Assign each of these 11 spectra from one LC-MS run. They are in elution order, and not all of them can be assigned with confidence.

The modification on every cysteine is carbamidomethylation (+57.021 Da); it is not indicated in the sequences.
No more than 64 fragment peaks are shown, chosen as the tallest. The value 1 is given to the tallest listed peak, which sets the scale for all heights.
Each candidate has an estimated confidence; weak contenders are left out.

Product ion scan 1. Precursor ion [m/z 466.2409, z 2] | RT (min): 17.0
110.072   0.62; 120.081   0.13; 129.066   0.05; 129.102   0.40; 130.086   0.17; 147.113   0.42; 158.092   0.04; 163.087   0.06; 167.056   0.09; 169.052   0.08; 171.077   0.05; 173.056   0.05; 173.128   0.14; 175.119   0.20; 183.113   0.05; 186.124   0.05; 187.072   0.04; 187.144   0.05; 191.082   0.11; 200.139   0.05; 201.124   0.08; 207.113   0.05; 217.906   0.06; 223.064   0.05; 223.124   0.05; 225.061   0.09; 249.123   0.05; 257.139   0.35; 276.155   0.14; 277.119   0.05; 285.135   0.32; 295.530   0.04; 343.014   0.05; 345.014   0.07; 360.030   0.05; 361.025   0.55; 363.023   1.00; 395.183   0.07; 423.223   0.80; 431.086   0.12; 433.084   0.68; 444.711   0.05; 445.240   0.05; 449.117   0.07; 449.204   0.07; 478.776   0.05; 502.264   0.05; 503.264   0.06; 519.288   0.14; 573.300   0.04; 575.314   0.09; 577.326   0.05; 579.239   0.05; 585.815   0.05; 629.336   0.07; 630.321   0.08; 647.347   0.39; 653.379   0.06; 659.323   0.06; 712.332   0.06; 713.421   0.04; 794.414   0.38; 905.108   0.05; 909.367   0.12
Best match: HFQSLSGR
Confidence: 0.85
Identified fragments:
110.072   0.62 [immonium H]; 120.081   0.13 [immonium F]; 129.066   0.05 [n/a]; 129.102   0.40 [n/a]; 130.086   0.17 [n/a]; 147.113   0.42 [n/a]; 158.092   0.04 [y1-NH3]; 163.087   0.06 [n/a]; 167.056   0.09 [n/a]; 169.052   0.08 [n/a]; 171.077   0.05 [n/a]; 173.056   0.05 [n/a]; 173.128   0.14 [n/a]; 175.119   0.20 [y1]; 183.113   0.05 [n/a]; 186.124   0.05 [n/a]; 187.072   0.04 [n/a]; 187.144   0.05 [n/a]; 191.082   0.11 [n/a]; 200.139   0.05 [n/a]; 201.124   0.08 [n/a]; 207.113   0.05 [n/a]; 217.906   0.06 [n/a]; 223.064   0.05 [n/a]; 223.124   0.05 [n/a]; 225.061   0.09 [n/a]; 249.123   0.05 [n/a]; 257.139   0.35 [a2]; 276.155   0.14 [n/a]; 277.119   0.05 [n/a]; 285.135   0.32 [b2]; 295.530   0.04 [n/a]; 343.014   0.05 [n/a]; 345.014   0.07 [n/a]; 360.030   0.05 [n/a]; 361.025   0.55 [n/a]; 363.023   1.00 [n/a]; 395.183   0.07 [b3-H2O]; 423.223   0.80 [n/a]; 431.086   0.12 [n/a]; 433.084   0.68 [n/a]; 444.711   0.05 [n/a]; 445.240   0.05 [n/a]; 449.117   0.07 [n/a]; 449.204   0.07 [n/a]; 478.776   0.05 [n/a]; 502.264   0.05 [y5-NH3]; 503.264   0.06 [n/a]; 519.288   0.14 [y5]; 573.300   0.04 [n/a]; 575.314   0.09 [n/a]; 577.326   0.05 [n/a]; 579.239   0.05 [n/a]; 585.815   0.05 [n/a]; 629.336   0.07 [y6-H2O]; 630.321   0.08 [y6-NH3]; 647.347   0.39 [y6]; 653.379   0.06 [n/a]; 659.323   0.06 [n/a]; 712.332   0.06 [n/a]; 713.421   0.04 [n/a]; 794.414   0.38 [y7]; 905.108   0.05 [n/a]; 909.367   0.12 [n/a]

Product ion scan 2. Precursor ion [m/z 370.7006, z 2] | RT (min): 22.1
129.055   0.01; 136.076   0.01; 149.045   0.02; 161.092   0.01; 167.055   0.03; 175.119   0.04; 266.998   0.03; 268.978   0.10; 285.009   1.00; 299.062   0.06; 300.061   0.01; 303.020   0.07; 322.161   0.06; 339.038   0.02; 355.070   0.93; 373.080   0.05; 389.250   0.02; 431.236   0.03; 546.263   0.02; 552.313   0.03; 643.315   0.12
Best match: no confident match

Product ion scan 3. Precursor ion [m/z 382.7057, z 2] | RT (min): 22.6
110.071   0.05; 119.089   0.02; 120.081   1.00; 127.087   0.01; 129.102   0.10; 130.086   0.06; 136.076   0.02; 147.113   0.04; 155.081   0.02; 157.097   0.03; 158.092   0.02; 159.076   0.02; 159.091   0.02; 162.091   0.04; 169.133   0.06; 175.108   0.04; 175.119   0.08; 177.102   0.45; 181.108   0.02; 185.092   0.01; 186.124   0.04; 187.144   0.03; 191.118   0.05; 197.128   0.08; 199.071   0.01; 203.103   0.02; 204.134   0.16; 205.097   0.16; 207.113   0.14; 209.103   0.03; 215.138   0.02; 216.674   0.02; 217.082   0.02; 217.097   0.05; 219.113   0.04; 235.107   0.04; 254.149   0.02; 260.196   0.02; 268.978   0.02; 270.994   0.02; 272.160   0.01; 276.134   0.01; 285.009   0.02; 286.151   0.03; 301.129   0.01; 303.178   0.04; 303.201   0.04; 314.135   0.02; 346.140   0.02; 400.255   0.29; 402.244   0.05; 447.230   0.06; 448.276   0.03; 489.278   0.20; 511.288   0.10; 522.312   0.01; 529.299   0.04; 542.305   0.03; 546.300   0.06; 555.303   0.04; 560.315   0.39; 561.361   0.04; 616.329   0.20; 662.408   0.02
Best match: FSEPVGK at M+1
Confidence: 0.90
Identified fragments:
110.071   0.05 [n/a]; 119.089   0.02 [n/a]; 120.081   1.00 [immonium F]; 127.087   0.01 [n/a]; 129.102   0.10 [y1-H2O]; 130.086   0.06 [y1-NH3]; 136.076   0.02 [n/a]; 147.113   0.04 [y1]; 155.081   0.02 [n/a]; 157.097   0.03 [int(VG)]; 158.092   0.02 [n/a]; 159.076   0.02 [n/a]; 159.091   0.02 [n/a]; 162.091   0.04 [n/a]; 169.133   0.06 [int(PV-CO)]; 175.108   0.04 [n/a]; 175.119   0.08 [n/a]; 177.102   0.45 [n/a]; 181.108   0.02 [n/a]; 185.092   0.01 [n/a]; 186.124   0.04 [y2-H2O]; 187.144   0.03 [n/a]; 191.118   0.05 [n/a]; 197.128   0.08 [int(PV)]; 199.071   0.01 [int(SE-H2O)]; 203.103   0.02 [n/a]; 204.134   0.16 [y2]; 205.097   0.16 [n/a]; 207.113   0.14 [a2]; 209.103   0.03 [n/a]; 215.138   0.02 [n/a]; 216.674   0.02 [n/a]; 217.082   0.02 [int(SE)]; 217.097   0.05 [b2-H2O]; 219.113   0.04 [n/a]; 235.107   0.04 [b2]; 254.149   0.02 [int(PVG)]; 260.196   0.02 [n/a]; 268.978   0.02 [n/a]; 270.994   0.02 [n/a]; 272.160   0.01 [n/a]; 276.134   0.01 [n/a]; 285.009   0.02 [n/a]; 286.151   0.03 [n/a]; 301.129   0.01 [n/a]; 303.178   0.04 [n/a]; 303.201   0.04 [y3]; 314.135   0.02 [int(SEP)]; 346.140   0.02 [b3-H2O]; 400.255   0.29 [y4]; 402.244   0.05 [n/a]; 447.230   0.06 [n/a]; 448.276   0.03 [n/a]; 489.278   0.20 [n/a]; 511.288   0.10 [y5-H2O]; 522.312   0.01 [n/a]; 529.299   0.04 [y5]; 542.305   0.03 [n/a]; 546.300   0.06 [n/a]; 555.303   0.04 [n/a]; 560.315   0.39 [n/a]; 561.361   0.04 [n/a]; 616.329   0.20 [y6]; 662.408   0.02 [n/a]

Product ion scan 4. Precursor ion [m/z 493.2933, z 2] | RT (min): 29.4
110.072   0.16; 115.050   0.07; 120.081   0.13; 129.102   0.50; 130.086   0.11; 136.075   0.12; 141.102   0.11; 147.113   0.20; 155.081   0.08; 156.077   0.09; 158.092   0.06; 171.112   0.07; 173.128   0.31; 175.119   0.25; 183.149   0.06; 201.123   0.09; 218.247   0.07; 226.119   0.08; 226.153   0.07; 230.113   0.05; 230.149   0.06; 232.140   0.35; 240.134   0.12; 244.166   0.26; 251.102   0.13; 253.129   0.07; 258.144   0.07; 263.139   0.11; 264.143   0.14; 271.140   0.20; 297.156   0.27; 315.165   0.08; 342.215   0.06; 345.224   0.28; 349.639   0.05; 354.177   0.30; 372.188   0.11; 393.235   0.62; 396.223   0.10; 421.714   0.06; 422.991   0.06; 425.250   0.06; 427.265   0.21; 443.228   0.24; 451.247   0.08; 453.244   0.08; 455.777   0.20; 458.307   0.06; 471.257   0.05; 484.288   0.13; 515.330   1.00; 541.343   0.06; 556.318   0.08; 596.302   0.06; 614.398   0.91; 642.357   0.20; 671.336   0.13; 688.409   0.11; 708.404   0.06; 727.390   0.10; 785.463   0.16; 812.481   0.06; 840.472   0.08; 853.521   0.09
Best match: EK[GG]VGLIGR
Confidence: 0.98
Identified fragments:
110.072   0.16 [n/a]; 115.050   0.07 [n/a]; 120.081   0.13 [n/a]; 129.102   0.50 [n/a]; 130.086   0.11 [n/a]; 136.075   0.12 [n/a]; 141.102   0.11 [n/a]; 147.113   0.20 [n/a]; 155.081   0.08 [n/a]; 156.077   0.09 [n/a]; 158.092   0.06 [y1-NH3]; 171.112   0.07 [n/a]; 173.128   0.31 [n/a]; 175.119   0.25 [y1]; 183.149   0.06 [n/a]; 201.123   0.09 [n/a]; 218.247   0.07 [n/a]; 226.119   0.08 [n/a]; 226.153   0.07 [n/a]; 230.113   0.05 [n/a]; 230.149   0.06 [n/a]; 232.140   0.35 [y2]; 240.134   0.12 [n/a]; 244.166   0.26 [n/a]; 251.102   0.13 [n/a]; 253.129   0.07 [n/a]; 258.144   0.07 [n/a]; 263.139   0.11 [n/a]; 264.143   0.14 [n/a]; 271.140   0.20 [n/a]; 297.156   0.27 [n/a]; 315.165   0.08 [n/a]; 342.215   0.06 [n/a]; 345.224   0.28 [y3]; 349.639   0.05 [n/a]; 354.177   0.30 [b2-H2O]; 372.188   0.11 [b2]; 393.235   0.62 [n/a]; 396.223   0.10 [n/a]; 421.714   0.06 [n/a]; 422.991   0.06 [n/a]; 425.250   0.06 [n/a]; 427.265   0.21 [n/a]; 443.228   0.24 [n/a]; 451.247   0.08 [n/a]; 453.244   0.08 [b3-H2O]; 455.777   0.20 [n/a]; 458.307   0.06 [y4]; 471.257   0.05 [b3]; 484.288   0.13 [prec-H2O²⁺]; 515.330   1.00 [y5]; 541.343   0.06 [n/a]; 556.318   0.08 [n/a]; 596.302   0.06 [n/a]; 614.398   0.91 [y6]; 642.357   0.20 [n/a]; 671.336   0.13 [n/a]; 688.409   0.11 [n/a]; 708.404   0.06 [n/a]; 727.390   0.10 [n/a]; 785.463   0.16 [n/a]; 812.481   0.06 [n/a]; 840.472   0.08 [n/a]; 853.521   0.09 [n/a]

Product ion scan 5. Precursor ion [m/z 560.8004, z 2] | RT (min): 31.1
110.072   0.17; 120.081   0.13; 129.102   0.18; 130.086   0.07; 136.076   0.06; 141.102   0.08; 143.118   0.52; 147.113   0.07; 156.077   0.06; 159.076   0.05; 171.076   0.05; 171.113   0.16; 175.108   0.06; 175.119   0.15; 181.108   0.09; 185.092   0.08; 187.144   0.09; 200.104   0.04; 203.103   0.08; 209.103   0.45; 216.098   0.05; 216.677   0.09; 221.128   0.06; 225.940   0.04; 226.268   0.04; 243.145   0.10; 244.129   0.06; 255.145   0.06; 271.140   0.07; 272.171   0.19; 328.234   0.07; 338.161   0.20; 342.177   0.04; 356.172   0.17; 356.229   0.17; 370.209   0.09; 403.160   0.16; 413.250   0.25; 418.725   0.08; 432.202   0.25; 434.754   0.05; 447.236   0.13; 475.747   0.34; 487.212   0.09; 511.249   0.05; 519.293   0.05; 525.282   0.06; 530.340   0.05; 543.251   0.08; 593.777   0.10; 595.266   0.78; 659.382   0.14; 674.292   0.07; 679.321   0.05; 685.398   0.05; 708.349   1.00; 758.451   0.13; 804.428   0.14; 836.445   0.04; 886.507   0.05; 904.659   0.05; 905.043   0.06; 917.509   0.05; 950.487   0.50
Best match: AVK[GG]LYCPR
Confidence: 0.99
Identified fragments:
110.072   0.17 [n/a]; 120.081   0.13 [n/a]; 129.102   0.18 [n/a]; 130.086   0.07 [n/a]; 136.076   0.06 [immonium Y]; 141.102   0.08 [n/a]; 143.118   0.52 [a2]; 147.113   0.07 [n/a]; 156.077   0.06 [n/a]; 159.076   0.05 [n/a]; 171.076   0.05 [n/a]; 171.113   0.16 [b2]; 175.108   0.06 [n/a]; 175.119   0.15 [y1]; 181.108   0.09 [n/a]; 185.092   0.08 [n/a]; 187.144   0.09 [n/a]; 200.104   0.04 [n/a]; 203.103   0.08 [n/a]; 209.103   0.45 [n/a]; 216.098   0.05 [n/a]; 216.677   0.09 [n/a]; 221.128   0.06 [n/a]; 225.940   0.04 [n/a]; 226.268   0.04 [n/a]; 243.145   0.10 [n/a]; 244.129   0.06 [n/a]; 255.145   0.06 [y2-NH3]; 271.140   0.07 [n/a]; 272.171   0.19 [y2]; 328.234   0.07 [int(K[GG]L-CO)]; 338.161   0.20 [n/a]; 342.177   0.04 [n/a]; 356.172   0.17 [n/a]; 356.229   0.17 [int(K[GG]L)]; 370.209   0.09 [n/a]; 403.160   0.16 [n/a]; 413.250   0.25 [b3]; 418.725   0.08 [n/a]; 432.202   0.25 [y3]; 434.754   0.05 [n/a]; 447.236   0.13 [n/a]; 475.747   0.34 [y6²⁺]; 487.212   0.09 [n/a]; 511.249   0.05 [n/a]; 519.293   0.05 [int(K[GG]LY)]; 525.282   0.06 [y7²⁺]; 530.340   0.05 [n/a]; 543.251   0.08 [n/a]; 593.777   0.10 [n/a]; 595.266   0.78 [y4]; 659.382   0.14 [n/a]; 674.292   0.07 [n/a]; 679.321   0.05 [int(K[GG]LYC)]; 685.398   0.05 [n/a]; 708.349   1.00 [y5]; 758.451   0.13 [n/a]; 804.428   0.14 [n/a]; 836.445   0.04 [n/a]; 886.507   0.05 [n/a]; 904.659   0.05 [n/a]; 905.043   0.06 [n/a]; 917.509   0.05 [n/a]; 950.487   0.50 [y6]

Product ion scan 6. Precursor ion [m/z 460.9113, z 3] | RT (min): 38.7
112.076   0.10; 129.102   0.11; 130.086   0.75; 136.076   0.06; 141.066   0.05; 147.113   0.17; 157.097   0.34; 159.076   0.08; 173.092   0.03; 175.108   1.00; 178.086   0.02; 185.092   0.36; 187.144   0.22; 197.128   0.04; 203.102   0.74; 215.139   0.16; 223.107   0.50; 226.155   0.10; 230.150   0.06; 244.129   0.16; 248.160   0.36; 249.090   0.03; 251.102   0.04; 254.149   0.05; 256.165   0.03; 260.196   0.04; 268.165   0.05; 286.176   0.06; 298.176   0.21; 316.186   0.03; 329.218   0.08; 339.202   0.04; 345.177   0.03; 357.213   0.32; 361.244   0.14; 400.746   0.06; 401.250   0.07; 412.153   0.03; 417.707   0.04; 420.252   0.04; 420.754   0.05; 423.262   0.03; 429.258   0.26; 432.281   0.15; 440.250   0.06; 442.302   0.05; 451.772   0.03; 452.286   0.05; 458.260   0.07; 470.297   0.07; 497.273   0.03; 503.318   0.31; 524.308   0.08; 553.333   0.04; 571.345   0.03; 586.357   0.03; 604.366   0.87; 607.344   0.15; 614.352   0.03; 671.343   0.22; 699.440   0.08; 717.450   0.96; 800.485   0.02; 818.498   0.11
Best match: unidentified

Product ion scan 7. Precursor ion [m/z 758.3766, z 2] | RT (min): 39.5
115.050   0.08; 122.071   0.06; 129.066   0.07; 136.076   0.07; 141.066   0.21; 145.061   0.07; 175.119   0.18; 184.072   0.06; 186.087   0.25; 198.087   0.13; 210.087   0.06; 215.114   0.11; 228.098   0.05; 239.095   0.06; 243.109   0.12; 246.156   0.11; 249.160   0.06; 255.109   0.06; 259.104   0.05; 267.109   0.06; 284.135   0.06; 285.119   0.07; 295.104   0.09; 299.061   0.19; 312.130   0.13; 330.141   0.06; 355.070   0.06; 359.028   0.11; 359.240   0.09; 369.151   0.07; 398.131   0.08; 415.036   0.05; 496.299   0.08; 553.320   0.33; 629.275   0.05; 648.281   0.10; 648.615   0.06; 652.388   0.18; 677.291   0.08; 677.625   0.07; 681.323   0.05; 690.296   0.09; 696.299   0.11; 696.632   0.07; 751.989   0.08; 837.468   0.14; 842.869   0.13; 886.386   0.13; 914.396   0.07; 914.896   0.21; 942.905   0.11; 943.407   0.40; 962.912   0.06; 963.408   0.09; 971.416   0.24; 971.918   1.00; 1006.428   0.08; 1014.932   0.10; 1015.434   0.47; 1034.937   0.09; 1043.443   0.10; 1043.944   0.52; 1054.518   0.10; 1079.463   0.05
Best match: YLNASFSSAEK[GG]GK
Confidence: 0.40
Other candidates: YLNASFSSAEKGK[GG] (prob. 0.20)
The site of the modification is ambiguous.
Identified fragments for the first candidate:
115.050   0.08 [n/a]; 122.071   0.06 [n/a]; 129.066   0.07 [n/a]; 136.076   0.07 [immonium Y]; 141.066   0.21 [n/a]; 145.061   0.07 [n/a]; 175.119   0.18 [n/a]; 184.072   0.06 [n/a]; 186.087   0.25 [n/a]; 198.087   0.13 [n/a]; 210.087   0.06 [n/a]; 215.114   0.11 [n/a]; 228.098   0.05 [n/a]; 239.095   0.06 [n/a]; 243.109   0.12 [n/a]; 246.156   0.11 [n/a]; 249.160   0.06 [a2]; 255.109   0.06 [n/a]; 259.104   0.05 [n/a]; 267.109   0.06 [n/a]; 284.135   0.06 [n/a]; 285.119   0.07 [n/a]; 295.104   0.09 [n/a]; 299.061   0.19 [n/a]; 312.130   0.13 [n/a]; 330.141   0.06 [n/a]; 355.070   0.06 [n/a]; 359.028   0.11 [n/a]; 359.240   0.09 [n/a]; 369.151   0.07 [n/a]; 398.131   0.08 [n/a]; 415.036   0.05 [n/a]; 496.299   0.08 [n/a]; 553.320   0.33 [n/a]; 629.275   0.05 [n/a]; 648.281   0.10 [n/a]; 648.615   0.06 [n/a]; 652.388   0.18 [n/a]; 677.291   0.08 [n/a]; 677.625   0.07 [n/a]; 681.323   0.05 [n/a]; 690.296   0.09 [n/a]; 696.299   0.11 [n/a]; 696.632   0.07 [n/a]; 751.989   0.08 [n/a]; 837.468   0.14 [n/a]; 842.869   0.13 [n/a]; 886.386   0.13 [n/a]; 914.396   0.07 [n/a]; 914.896   0.21 [n/a]; 942.905   0.11 [n/a]; 943.407   0.40 [n/a]; 962.912   0.06 [n/a]; 963.408   0.09 [n/a]; 971.416   0.24 [n/a]; 971.918   1.00 [n/a]; 1006.428   0.08 [n/a]; 1014.932   0.10 [n/a]; 1015.434   0.47 [n/a]; 1034.937   0.09 [n/a]; 1043.443   0.10 [n/a]; 1043.944   0.52 [n/a]; 1054.518   0.10 [y9]; 1079.463   0.05 [n/a]

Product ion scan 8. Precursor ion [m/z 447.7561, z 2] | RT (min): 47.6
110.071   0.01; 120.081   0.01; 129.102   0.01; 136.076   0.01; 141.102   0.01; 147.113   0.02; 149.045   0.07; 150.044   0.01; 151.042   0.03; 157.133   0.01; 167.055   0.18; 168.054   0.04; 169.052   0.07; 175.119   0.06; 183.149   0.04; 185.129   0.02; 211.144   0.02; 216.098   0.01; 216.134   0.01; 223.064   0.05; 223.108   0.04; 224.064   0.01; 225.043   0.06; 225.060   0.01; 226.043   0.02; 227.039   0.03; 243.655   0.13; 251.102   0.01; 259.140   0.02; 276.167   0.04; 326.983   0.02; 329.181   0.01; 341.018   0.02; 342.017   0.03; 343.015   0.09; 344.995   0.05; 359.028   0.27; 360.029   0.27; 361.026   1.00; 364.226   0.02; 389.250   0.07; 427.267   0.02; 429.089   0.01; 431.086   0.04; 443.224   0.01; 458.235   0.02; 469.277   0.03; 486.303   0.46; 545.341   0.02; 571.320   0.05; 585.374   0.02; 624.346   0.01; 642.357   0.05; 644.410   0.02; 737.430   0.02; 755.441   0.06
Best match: no reliable match

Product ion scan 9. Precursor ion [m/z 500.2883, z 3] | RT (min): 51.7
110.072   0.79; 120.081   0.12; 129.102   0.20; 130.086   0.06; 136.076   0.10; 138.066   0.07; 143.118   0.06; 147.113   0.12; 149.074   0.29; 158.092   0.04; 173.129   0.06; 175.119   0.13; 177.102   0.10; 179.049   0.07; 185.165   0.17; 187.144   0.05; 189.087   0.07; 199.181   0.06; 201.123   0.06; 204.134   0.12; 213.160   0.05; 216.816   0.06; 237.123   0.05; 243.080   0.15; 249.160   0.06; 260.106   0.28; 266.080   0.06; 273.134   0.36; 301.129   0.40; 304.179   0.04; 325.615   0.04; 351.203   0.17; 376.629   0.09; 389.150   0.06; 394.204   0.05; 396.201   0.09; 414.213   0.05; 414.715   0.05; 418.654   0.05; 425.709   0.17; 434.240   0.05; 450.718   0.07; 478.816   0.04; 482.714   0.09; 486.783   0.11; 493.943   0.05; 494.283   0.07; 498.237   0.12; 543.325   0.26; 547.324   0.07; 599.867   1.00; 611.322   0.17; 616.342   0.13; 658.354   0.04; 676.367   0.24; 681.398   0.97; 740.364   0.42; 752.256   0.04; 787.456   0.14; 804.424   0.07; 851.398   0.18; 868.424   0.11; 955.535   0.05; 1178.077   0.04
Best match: HYIISIRPTGVSR
Confidence: 0.95
Identified fragments:
110.072   0.79 [immonium H]; 120.081   0.12 [n/a]; 129.102   0.20 [n/a]; 130.086   0.06 [n/a]; 136.076   0.10 [immonium Y]; 138.066   0.07 [n/a]; 143.118   0.06 [n/a]; 147.113   0.12 [n/a]; 149.074   0.29 [n/a]; 158.092   0.04 [y1-NH3]; 173.129   0.06 [int(IS-CO)]; 175.119   0.13 [y1]; 177.102   0.10 [n/a]; 179.049   0.07 [n/a]; 185.165   0.17 [n/a]; 187.144   0.05 [n/a]; 189.087   0.07 [n/a]; 199.181   0.06 [n/a]; 201.123   0.06 [int(IS)]; 204.134   0.12 [n/a]; 213.160   0.05 [n/a]; 216.816   0.06 [n/a]; 237.123   0.05 [n/a]; 243.080   0.15 [n/a]; 249.160   0.06 [n/a]; 260.106   0.28 [n/a]; 266.080   0.06 [n/a]; 273.134   0.36 [a2]; 301.129   0.40 [b2]; 304.179   0.04 [n/a]; 325.615   0.04 [n/a]; 351.203   0.17 [n/a]; 376.629   0.09 [n/a]; 389.150   0.06 [n/a]; 394.204   0.05 [n/a]; 396.201   0.09 [b3-H2O]; 414.213   0.05 [b3]; 414.715   0.05 [n/a]; 418.654   0.05 [n/a]; 425.709   0.17 [n/a]; 434.240   0.05 [n/a]; 450.718   0.07 [n/a]; 478.816   0.04 [n/a]; 482.714   0.09 [n/a]; 486.783   0.11 [y9²⁺]; 493.943   0.05 [n/a]; 494.283   0.07 [prec-H2O³⁺]; 498.237   0.12 [n/a]; 543.325   0.26 [y10²⁺]; 547.324   0.07 [n/a]; 599.867   1.00 [y11²⁺]; 611.322   0.17 [n/a]; 616.342   0.13 [y6]; 658.354   0.04 [n/a]; 676.367   0.24 [n/a]; 681.398   0.97 [y12²⁺]; 740.364   0.42 [n/a]; 752.256   0.04 [n/a]; 787.456   0.14 [n/a]; 804.424   0.07 [n/a]; 851.398   0.18 [n/a]; 868.424   0.11 [n/a]; 955.535   0.05 [y9-NH3]; 1178.077   0.04 [n/a]
Looks chimeric with: MQELM[Oxidation]FGK (2+, m/z 500.24): y1 147.11, y2 204.13, b2 260.11, y3 351.20, b3 389.15, y4 498.24, y5 611.32, y6 740.36, y7 868.42

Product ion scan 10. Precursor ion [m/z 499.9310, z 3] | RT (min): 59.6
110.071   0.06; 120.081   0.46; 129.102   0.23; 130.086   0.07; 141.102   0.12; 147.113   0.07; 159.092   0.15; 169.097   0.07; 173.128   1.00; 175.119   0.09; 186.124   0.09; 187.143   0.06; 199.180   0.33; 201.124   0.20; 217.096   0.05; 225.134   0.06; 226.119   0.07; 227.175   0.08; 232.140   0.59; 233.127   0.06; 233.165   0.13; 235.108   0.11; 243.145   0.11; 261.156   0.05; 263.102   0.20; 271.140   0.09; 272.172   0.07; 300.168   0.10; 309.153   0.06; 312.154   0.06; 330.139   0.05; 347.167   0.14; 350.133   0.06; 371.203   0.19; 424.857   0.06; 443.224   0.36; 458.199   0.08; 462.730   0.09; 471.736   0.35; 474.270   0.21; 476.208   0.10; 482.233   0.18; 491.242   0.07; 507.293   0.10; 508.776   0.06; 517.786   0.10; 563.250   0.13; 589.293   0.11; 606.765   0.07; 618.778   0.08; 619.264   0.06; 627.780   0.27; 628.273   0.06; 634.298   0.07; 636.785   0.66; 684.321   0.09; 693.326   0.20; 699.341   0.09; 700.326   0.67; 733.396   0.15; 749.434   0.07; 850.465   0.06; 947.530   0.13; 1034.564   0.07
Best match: unassigned

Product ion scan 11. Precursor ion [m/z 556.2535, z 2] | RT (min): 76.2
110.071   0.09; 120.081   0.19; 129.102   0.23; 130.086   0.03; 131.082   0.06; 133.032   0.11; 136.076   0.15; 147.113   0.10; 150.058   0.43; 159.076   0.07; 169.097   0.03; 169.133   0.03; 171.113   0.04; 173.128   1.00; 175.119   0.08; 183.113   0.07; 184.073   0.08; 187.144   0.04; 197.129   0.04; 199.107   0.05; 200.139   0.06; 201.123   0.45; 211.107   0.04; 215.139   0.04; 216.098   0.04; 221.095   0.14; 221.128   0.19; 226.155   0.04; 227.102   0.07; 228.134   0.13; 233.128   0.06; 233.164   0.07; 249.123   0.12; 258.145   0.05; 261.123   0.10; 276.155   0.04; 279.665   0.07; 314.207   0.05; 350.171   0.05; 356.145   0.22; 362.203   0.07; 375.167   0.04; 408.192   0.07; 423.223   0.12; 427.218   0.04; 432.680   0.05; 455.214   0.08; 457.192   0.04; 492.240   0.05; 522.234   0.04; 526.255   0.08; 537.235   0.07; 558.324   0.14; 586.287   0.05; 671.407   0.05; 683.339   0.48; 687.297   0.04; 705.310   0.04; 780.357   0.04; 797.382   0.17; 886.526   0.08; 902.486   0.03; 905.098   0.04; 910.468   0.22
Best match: no confident match
Some peaks fit a peptide that may have been co-isolated: SLLNPYFEK (2+, m/z 555.80): y1 147.11, b2 201.12, y2 276.16, b3 314.21, y3 423.22, y4 586.29, y5 683.34, y6 797.38, y7 910.47

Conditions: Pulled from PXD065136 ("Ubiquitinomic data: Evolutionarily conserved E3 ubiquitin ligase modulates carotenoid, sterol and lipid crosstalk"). Taxonomy: Phaffia rhodozyma. Recorded for this sample: strain: CBS 6938; genotype: wild type; material: cells; time: 12 h culture; extract: K-ε-GG ubiquitin remnant peptide enrichment. Peptides were generated by digestion with trypsin. The spectra come from Q Exactive HF-X, and fragmentation was by HCD.